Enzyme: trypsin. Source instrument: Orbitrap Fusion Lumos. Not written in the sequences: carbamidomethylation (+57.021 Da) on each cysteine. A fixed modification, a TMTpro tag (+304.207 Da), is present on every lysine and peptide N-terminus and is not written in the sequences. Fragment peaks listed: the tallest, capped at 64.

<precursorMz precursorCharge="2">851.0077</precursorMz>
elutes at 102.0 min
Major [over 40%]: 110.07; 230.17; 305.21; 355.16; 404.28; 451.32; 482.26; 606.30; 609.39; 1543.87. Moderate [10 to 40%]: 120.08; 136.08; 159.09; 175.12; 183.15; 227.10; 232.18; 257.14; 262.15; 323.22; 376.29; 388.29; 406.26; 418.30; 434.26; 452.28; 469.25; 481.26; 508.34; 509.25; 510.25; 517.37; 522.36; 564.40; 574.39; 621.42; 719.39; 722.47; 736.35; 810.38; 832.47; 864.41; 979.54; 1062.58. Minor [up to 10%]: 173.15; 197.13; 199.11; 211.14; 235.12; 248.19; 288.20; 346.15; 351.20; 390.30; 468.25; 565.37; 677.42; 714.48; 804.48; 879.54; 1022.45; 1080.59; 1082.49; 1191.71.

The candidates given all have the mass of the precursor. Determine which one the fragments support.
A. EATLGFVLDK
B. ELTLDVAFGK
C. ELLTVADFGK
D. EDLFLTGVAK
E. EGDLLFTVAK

Selected: E, EGDLLFTVAK. Series b and y, matched ions: 2 for A, 3 for B, 3 for C, 5 for D and 10 for E.

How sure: firm
Peak annotations: imm F at 120.08, whole tag at 305.21, a1 at 406.26, b1 at 434.26, y1 at 451.32, y2 at 522.36, b3 at 606.30, y3 at 621.42, b4 at 719.39, y4 at 722.47, a5 at 804.48, b5 at 832.47, b6 at 979.54, b7-H2O at 1062.58, b7 at 1080.59